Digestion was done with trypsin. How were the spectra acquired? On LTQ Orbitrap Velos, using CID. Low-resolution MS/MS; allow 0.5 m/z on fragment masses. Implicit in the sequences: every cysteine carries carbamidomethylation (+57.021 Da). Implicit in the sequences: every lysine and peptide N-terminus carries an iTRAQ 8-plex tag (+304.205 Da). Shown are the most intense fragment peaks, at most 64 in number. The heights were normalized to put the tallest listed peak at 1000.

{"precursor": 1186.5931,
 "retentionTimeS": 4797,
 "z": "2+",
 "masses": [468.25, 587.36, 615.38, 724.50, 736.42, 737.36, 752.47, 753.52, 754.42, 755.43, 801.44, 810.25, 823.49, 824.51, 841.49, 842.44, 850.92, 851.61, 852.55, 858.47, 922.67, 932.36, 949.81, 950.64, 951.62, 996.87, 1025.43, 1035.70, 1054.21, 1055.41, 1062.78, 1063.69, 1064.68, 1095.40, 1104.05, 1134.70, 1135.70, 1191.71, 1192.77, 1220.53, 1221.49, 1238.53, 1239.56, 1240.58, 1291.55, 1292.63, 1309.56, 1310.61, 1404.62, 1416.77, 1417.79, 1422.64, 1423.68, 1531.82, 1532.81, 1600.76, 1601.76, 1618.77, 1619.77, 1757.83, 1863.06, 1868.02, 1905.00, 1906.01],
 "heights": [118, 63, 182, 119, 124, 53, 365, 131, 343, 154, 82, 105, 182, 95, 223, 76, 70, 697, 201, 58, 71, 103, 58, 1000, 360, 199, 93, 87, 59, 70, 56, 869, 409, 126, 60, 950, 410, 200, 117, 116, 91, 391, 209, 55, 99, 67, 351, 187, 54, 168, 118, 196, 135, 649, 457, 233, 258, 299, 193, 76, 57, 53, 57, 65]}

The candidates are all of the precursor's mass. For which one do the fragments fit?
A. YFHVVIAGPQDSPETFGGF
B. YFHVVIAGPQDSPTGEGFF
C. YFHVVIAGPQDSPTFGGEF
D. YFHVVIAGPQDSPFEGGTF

Select D (YFHVVIAGPQDSPFEGGTF). Matched b and y ion counts: 22 for A, 21 for B, 21 for C and 25 for D.

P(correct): 99%
Fragment ions:
- 468.25: b1
- 587.36: a2
- 615.38: b2
- 724.50: a3
- 736.42: y7-H2O
- 752.47: b3
- 753.52: b3 M+1
- 754.42: y7
- 755.43: y7 M+1
- 810.25: b12^2+
- 823.49: a4
- 841.49: y8
- 842.44: y8 M+1
- 851.61: b4
- 852.55: b4 M+1
- 858.47: b13^2+
- 922.67: a5
- 950.64: b5
- 951.62: b5 M+1
- 1035.70: a6
- 1063.69: b6
- 1064.68: b6 M+1
- 1104.05: b18^2+
- 1134.70: b7
- 1135.70: b7 M+1
- 1191.71: b8
- 1192.77: b8 M+1
- 1220.53: y12-H2O
- 1238.53: y12
- 1239.56: y12 M+1
- 1291.55: y13-H2O
- 1309.56: y13
- 1310.61: y13 M+1
- 1404.62: y14-H2O
- 1416.77: b10
- 1417.79: b10 M+1
- 1422.64: y14
- 1423.68: y14 M+1
- 1531.82: b11
- 1532.81: b11 M+1
- 1618.77: b12
- 1619.77: b12 M+1
- 1757.83: y17
- 1863.06: b14
- 1905.00: y18
- 1906.01: y18 M+1